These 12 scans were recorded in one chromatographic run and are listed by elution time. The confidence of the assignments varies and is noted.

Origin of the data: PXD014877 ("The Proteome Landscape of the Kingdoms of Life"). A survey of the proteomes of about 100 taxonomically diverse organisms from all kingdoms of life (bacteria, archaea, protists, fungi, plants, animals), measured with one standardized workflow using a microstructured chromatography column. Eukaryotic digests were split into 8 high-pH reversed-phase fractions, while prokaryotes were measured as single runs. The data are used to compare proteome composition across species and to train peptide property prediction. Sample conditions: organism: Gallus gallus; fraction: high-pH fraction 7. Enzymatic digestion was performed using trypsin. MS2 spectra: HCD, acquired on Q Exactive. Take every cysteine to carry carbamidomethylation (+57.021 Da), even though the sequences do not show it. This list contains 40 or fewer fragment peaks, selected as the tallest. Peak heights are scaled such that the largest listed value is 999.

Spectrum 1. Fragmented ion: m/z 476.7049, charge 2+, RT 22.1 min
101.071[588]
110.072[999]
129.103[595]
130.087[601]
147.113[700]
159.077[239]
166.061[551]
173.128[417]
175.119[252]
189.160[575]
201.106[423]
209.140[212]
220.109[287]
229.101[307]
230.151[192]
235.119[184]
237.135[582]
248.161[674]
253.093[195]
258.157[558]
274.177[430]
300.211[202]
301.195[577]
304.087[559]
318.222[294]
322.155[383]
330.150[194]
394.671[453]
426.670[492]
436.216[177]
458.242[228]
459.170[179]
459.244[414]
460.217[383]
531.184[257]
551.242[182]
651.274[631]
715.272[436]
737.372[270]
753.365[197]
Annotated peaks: -
Leading candidate: not identified

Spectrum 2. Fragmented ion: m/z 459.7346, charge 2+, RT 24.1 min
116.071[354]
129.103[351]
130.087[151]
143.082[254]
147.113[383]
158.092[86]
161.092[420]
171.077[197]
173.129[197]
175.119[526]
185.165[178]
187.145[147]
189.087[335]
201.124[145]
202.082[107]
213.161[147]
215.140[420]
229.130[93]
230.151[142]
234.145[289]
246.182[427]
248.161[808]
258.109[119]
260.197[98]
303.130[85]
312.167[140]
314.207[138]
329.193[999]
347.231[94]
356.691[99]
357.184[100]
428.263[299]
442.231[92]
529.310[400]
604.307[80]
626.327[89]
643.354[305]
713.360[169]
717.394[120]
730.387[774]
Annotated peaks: 158.092 y1-17 | 161.092 a2 | 171.077 b2-18 | 173.129 internal-TV-28 | 175.119 y1 | 189.087 b2 | 201.124 internal-TV | 202.082 internal-SN | 258.109 b3-18 | 303.130 internal-TSN | 312.167 y3-17 | 329.193 y3 | 356.691 y7-18^2 | 357.184 y7-17^2 | 428.263 y4 | 529.310 y5 | 626.327 y6-17 | 643.354 y6 | 713.360 y7-17 | 730.387 y7
Leading candidate: STSNTVPGR
Est. probability: 0.99

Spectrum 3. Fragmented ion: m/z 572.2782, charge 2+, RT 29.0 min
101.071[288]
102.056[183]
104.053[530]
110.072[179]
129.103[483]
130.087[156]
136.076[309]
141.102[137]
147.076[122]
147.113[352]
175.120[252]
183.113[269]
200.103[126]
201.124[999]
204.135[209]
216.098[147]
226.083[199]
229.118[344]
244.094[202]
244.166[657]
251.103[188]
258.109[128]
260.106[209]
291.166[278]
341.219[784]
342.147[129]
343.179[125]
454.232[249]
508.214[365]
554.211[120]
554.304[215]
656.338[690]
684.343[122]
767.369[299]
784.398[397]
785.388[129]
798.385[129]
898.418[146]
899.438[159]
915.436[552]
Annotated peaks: 101.071 imm. Q | 102.056 a1 | 104.053 imm. M | 129.103 y1-18 | 130.087 y1-17 | 147.113 y1 | 201.124 a2 | 216.098 internal-QS | 229.118 b2 | 244.166 y2 | 260.106 internal-MQ | 341.219 y3 | 342.147 b3-18 | 656.338 y6 | 767.369 y7-17 | 784.398 y7 | 898.418 y8-17 | 915.436 y8
Leading candidate: EVMQSNNPPK
Est. probability: 0.95

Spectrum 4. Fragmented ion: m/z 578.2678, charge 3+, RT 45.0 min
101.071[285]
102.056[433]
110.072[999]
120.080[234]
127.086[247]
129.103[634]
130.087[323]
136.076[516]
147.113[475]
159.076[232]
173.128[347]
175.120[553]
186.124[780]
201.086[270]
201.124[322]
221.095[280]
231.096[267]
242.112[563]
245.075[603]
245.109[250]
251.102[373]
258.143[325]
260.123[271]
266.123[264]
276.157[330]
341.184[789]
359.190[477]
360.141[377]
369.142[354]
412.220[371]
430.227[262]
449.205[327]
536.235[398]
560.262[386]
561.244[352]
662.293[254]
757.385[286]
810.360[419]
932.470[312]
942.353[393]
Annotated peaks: 102.056 imm. E | 129.103 y1-18 | 130.087 y1-17 | 147.113 y1 | 173.128 a2 | 201.124 b2 | 258.143 y2-18 | 276.157 y2 | 662.293 y6 | 757.385 b7 | 810.360 y16^2
Leading candidate: LSVREGDAGGEDAAEEK
Est. probability: 0.90

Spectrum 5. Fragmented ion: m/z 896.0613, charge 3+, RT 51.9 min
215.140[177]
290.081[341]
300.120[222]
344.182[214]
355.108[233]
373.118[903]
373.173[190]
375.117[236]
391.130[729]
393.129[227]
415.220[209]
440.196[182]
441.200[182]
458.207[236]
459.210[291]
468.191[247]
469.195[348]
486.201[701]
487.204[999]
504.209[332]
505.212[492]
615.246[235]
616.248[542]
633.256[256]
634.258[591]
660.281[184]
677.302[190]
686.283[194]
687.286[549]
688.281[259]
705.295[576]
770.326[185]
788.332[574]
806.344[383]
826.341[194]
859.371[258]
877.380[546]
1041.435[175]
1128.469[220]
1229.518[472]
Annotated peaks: 826.341 y8 | 859.371 b8 | 877.380 y17-17^2 | 1041.435 y10 | 1128.469 y11 | 1229.518 y12
Leading candidate: ENLAQESSGQEQGVTSNTSDSESSSK
Est. probability: 0.60
Could also be: anything else (confidence 0.40)

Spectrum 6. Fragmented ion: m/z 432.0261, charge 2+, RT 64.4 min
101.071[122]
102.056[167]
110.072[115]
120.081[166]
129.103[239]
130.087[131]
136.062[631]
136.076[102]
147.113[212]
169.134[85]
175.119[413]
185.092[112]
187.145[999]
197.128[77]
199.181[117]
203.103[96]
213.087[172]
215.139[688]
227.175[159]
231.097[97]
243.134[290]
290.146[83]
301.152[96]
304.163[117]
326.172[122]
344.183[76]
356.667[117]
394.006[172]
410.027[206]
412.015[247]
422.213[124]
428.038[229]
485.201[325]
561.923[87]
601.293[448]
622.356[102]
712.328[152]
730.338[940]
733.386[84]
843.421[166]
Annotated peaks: -
Leading candidate: unknown

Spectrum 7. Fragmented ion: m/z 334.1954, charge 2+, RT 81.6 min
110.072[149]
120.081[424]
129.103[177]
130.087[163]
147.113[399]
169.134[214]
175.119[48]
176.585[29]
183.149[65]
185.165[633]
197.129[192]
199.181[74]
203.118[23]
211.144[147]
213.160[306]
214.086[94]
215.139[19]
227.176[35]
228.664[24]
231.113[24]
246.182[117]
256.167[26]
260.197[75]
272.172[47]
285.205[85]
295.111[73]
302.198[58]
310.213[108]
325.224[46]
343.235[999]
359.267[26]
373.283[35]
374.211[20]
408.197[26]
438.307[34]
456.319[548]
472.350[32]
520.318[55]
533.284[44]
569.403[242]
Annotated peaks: -
Leading candidate: unassigned

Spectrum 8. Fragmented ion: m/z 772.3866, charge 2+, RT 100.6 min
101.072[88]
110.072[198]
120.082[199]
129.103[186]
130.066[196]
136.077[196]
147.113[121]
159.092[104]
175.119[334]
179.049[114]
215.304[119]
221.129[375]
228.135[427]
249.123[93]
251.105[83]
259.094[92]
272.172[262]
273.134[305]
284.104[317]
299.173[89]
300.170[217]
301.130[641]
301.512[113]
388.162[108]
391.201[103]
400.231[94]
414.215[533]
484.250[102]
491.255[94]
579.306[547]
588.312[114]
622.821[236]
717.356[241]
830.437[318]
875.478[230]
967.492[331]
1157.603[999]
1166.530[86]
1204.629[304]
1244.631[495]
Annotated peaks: 101.072 imm. Q | 110.072 imm. H | 136.077 imm. Y | 159.092 imm. W | 175.119 y1 | 228.135 b2 | 391.201 b3 | 414.215 b6^2 | 484.250 y8^2 | 588.312 y5 | 717.356 y6 | 830.437 y7 | 967.492 y8
Leading candidate: INYWHLETPSQR
Est. probability: 0.95

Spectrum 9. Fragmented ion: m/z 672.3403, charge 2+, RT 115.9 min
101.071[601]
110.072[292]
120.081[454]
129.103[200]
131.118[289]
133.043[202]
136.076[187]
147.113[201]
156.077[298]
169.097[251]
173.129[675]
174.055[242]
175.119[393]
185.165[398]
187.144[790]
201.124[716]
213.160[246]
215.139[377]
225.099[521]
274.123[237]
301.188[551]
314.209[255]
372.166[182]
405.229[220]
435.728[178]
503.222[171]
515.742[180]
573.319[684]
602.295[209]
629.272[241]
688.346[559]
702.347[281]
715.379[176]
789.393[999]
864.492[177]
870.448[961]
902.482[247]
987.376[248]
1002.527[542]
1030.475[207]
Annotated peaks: -
Leading candidate: unassigned

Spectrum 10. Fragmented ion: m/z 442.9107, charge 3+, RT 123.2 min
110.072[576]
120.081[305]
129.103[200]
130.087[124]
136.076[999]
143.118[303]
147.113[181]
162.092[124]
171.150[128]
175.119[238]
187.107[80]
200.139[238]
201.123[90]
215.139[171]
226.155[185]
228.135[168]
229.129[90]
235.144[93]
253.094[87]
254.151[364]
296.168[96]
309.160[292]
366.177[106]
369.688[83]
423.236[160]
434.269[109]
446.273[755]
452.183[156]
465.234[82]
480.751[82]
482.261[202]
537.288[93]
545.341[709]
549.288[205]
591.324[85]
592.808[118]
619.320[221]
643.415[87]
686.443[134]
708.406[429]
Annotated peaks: -
Leading candidate: not identified

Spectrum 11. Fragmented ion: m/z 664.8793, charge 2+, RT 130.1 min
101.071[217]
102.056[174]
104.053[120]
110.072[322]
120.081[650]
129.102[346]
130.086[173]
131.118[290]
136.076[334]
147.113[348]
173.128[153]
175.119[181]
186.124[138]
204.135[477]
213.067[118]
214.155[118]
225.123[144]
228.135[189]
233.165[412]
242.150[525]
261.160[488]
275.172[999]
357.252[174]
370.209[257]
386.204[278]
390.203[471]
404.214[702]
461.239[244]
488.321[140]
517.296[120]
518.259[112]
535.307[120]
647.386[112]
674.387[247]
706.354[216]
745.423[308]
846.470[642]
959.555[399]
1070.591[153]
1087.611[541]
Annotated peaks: 101.071 imm. Q | 175.119 y1 | 214.155 a2 | 225.123 b2-17 | 242.150 b2 | 370.209 b3 | 488.321 y4 | 535.307 y10-18^2 | 674.387 y6 | 745.423 y7 | 846.470 y8 | 959.555 y9 | 1070.591 y10-17 | 1087.611 y10
Leading candidate: LQQLTAADLLSR
Est. probability: 0.98

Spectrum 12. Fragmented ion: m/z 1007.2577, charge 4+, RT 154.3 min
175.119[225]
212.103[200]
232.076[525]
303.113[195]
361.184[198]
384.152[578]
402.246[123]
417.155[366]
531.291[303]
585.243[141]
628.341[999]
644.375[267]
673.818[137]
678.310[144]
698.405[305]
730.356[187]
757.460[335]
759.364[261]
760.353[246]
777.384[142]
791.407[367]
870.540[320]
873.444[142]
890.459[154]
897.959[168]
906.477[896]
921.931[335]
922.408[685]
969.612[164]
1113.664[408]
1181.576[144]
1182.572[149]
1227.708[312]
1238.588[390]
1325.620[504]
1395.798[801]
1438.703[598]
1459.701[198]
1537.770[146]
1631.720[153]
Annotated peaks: -
Leading candidate: none found